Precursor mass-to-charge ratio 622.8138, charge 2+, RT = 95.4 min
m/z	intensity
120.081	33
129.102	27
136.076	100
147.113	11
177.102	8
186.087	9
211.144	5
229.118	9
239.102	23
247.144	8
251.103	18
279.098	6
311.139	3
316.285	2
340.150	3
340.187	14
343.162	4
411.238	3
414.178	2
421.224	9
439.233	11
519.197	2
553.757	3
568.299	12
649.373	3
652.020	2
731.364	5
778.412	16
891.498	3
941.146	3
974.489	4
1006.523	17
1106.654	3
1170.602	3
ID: KFYPLEIDYG (0.99)
Theoretical neutral mass: 1243.6125 Da
Mass error: +0.4 ppm
Matched intensity: 75%
Backbone bonds with an ion: 5 of 9
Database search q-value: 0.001
Protein's organism: Homo sapiens
Neutral mass: 1243.613 Da
Order not fixed by the main ion series: K1-Y3, P4-L5, Y9-G10
Fragment assignments:
136.076,Y immonium
120.081,F immonium
239.102,y2
251.103,internal DY-CO
1006.523,b8
778.412,b6
340.187,internal PLE
568.299,internal PLEID
439.233,b3
421.224,b3-H2O
229.118,internal ID
279.098,internal DY
211.144,internal PL
731.364,internal PLEIDY
649.373,b5
311.139,internal FY
891.498,b7
411.238,a3

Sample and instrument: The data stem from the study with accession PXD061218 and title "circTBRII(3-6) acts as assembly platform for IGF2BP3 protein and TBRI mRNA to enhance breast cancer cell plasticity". Origin (species): Homo sapiens. Sample details: strain: MDA-MB-231; material: cell lysate; extract: RNA pull-down with biotinylated antisense probe, on-bead tryptic digest. Digestion was done with trypsin. The spectra come from Orbitrap Exploris 480, and fragmentation was by HCD.